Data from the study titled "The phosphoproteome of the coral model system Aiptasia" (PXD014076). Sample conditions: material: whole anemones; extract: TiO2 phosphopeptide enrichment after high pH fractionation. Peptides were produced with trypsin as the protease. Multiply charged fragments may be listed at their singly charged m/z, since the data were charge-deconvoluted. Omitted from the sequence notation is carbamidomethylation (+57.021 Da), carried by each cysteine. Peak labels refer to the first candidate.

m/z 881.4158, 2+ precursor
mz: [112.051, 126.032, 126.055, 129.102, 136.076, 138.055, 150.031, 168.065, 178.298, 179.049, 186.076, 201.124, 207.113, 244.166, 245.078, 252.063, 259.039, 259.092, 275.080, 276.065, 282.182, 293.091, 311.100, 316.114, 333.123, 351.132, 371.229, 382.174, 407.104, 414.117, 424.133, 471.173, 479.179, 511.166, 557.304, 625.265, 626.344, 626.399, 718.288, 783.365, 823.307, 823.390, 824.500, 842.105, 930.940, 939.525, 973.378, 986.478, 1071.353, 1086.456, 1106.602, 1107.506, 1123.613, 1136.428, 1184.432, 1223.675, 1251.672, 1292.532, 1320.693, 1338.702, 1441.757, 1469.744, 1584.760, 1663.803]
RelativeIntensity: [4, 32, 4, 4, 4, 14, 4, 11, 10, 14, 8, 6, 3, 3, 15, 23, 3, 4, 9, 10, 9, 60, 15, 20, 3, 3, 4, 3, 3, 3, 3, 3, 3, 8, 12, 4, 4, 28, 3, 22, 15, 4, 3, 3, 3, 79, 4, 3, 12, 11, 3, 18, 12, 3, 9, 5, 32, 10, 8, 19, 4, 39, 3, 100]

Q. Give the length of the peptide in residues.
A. It has 16 residues.

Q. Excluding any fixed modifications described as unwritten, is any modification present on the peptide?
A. Nope.

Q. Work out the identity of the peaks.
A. {"y1": 179.049, "y2": 293.091, "y3": 424.133, "y4": 511.166, "y7": 823.307, "y10": 1136.428, "y11": 1292.532, "b2": 201.124, "b4": 371.229, "b6": 626.399, "b8": 824.500, "b9": 939.525, "b11": 1123.613, "b12": 1251.672, "b12^2": 626.344, "b13": 1338.702, "b14": 1469.744, "y2-H2O": 275.080, "y2-NH3": 276.065, "y3-NH3": 407.104, "b3-H2O": 282.182, "b13-H2O": 1320.693, "a12": 1223.675, "a14": 1441.757, "int. SMN": 333.123}

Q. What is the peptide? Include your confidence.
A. LSVAVRPTDPSQSMNC
Confidence: confident, 99%

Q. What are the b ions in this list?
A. b2, b4, b6, b8, b9, b11, b12, b13 and b14.